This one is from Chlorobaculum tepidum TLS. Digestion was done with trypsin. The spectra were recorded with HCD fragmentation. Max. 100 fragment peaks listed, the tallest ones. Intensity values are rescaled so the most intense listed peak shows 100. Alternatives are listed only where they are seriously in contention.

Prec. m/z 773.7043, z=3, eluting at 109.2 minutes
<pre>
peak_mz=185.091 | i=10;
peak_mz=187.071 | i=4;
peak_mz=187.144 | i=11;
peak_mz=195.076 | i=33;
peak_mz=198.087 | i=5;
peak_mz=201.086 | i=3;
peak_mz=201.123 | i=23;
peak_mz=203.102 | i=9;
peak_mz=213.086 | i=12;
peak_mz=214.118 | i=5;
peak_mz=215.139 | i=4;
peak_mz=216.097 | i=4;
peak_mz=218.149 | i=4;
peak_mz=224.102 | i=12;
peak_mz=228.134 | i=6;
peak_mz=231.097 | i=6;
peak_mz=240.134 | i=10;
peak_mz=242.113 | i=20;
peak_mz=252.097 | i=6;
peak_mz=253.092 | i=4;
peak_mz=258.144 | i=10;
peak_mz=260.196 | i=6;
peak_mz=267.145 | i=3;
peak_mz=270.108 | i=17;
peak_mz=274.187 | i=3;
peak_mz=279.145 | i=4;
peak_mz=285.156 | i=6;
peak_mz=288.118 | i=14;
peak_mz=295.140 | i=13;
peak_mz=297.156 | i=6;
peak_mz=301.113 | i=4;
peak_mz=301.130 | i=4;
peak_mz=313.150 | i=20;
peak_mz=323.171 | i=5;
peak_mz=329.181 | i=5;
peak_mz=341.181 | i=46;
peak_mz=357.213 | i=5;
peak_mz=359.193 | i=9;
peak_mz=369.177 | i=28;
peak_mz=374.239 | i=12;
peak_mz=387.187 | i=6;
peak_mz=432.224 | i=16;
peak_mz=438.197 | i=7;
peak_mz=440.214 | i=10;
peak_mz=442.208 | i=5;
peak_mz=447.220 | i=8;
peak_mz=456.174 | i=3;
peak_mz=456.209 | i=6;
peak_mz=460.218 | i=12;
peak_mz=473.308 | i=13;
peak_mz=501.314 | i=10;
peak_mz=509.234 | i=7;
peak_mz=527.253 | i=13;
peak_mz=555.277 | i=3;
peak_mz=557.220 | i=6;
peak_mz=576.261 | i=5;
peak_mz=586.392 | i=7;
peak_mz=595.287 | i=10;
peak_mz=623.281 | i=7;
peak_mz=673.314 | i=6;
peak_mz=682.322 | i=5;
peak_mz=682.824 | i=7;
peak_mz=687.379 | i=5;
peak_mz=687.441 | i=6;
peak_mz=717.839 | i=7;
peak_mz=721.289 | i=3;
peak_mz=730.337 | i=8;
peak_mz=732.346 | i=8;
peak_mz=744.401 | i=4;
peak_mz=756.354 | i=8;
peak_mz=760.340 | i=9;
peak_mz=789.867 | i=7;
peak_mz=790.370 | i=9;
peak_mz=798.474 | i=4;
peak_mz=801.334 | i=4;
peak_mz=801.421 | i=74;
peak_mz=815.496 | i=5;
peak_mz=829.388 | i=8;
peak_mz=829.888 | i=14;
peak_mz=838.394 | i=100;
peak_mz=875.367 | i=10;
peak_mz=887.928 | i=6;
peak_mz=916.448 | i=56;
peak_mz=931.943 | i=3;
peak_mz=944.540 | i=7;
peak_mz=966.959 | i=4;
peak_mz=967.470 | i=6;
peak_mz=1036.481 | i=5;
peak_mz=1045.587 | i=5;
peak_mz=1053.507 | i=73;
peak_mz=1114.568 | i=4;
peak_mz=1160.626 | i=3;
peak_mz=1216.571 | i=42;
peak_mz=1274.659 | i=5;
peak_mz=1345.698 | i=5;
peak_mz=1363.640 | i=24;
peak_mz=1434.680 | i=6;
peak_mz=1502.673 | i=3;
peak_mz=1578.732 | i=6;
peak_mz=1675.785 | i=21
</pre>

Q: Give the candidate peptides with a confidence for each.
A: ETGVASVPGSAFYHDGGGENLVR
Match confidence: 99%

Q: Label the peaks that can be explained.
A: 187.071 = internal-GE | 198.087 = internal-GSA-H2O | 203.102 = a2 | 213.086 = b2-H2O | 216.097 = internal-GSA | 224.102 = internal-PGS-H2O | 228.134 = internal-NL | 231.097 = b2 | 240.134 = internal-TGV-H2O | 242.113 = internal-PGS | 253.092 = internal-HD | 258.144 = internal-TGV | 270.108 = b3-H2O | 274.187 = y2 | 288.118 = b3 | 301.113 = internal-GEN | 301.130 = internal-YH | 313.150 = internal-PGSA | 329.181 = internal-TGVA | 341.181 = internal-SVPG | 357.213 = internal-VASV | 359.193 = a4 | 369.177 = b4-H2O | 387.187 = b4 | 440.214 = b5-H2O | 460.218 = internal-PGSAF | 501.314 = y4 | 527.253 = y10^2+ | 623.281 = internal-PGSAFY | 673.314 = y12-H2O^2+ | 682.322 = y12^2+ | 682.824 = y12^2+ 13C | 687.379 = y6 | 717.839 = y13^2+ | 744.401 = y7 | 789.867 = y15^2+ | 790.370 = y15^2+ 13C | 801.421 = y8 | 829.388 = y16-H2O^2+ | 829.888 = y16-NH3^2+ | 838.394 = y16^2+ | 887.928 = y17^2+ | 916.448 = y9 | 966.959 = y19^2+ | 1036.481 = y10-NH3 | 1053.507 = y10 | 1216.571 = y11 | 1363.640 = y12 | 1434.680 = y13 | 1578.732 = y15 | 1675.785 = y16
Further peaks fit a co-eluting peptide: SLADNTEQTIVNLK [z=2] - 201.123 = b2 | 260.196 = y2 | 374.239 = y3 | 473.308 = y4 | 586.392 = y5 | 687.441 = y6 | 815.496 = y7 | 944.540 = y8 | 1045.587 = y9 | 1274.659 = y11 | 1345.698 = y12